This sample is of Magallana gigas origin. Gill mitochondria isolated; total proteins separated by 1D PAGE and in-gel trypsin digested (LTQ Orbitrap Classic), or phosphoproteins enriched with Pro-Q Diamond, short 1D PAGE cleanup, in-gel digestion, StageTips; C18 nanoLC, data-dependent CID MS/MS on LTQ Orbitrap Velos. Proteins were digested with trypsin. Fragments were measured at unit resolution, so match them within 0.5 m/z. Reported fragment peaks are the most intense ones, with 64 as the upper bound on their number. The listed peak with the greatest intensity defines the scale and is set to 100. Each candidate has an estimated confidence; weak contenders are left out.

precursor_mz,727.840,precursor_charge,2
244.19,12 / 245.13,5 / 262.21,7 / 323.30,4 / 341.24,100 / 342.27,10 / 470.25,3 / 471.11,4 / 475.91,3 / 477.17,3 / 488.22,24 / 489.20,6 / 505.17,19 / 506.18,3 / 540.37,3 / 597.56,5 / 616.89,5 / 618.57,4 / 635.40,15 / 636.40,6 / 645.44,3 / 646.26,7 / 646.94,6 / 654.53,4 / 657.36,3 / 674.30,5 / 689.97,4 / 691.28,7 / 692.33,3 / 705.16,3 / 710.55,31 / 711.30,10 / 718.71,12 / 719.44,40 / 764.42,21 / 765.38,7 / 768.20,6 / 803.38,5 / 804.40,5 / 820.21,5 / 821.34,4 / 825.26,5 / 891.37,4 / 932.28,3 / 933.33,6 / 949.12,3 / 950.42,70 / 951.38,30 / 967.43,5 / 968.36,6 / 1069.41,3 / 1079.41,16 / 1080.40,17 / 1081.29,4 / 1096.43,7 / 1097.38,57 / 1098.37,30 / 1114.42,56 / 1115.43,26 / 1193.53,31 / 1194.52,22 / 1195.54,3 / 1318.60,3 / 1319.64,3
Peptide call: FNNEWEFFPPK
Confidence: 0.99
Mods: none
Monoisotopic mass: 1453.6667 Da
Matched intensity: 72%
Bonds covered: 9 of 10
Annotation: y2 at 244.19, b2 at 262.21, y3-H2O at 323.30, y3 at 341.24, y4-H2O at 470.25, y7++ at 475.91, a4 at 477.17, y4 or b4-NH3 at 488.22, b4 at 505.17, b4 isotope at 506.18, y8++ at 540.37, y5 at 635.40, y5 isotope at 636.40, y10++ at 654.53, b5-NH3 at 674.30, b5 at 691.28, b5 isotope at 692.33, precursor-H2O++ at 718.71, y6 at 764.42, y6 isotope at 765.38, b6-NH3 at 803.38, b6 at 820.21, y7-NH3 at 933.33, y7 at 950.42, y7 isotope at 951.38, b7 at 967.43, y8 at 1079.41, b8-H2O at 1096.43, b8-NH3 at 1097.38, b8-NH3 isotope at 1098.37, b8 at 1114.42, b8 isotope at 1115.43, y9 at 1193.53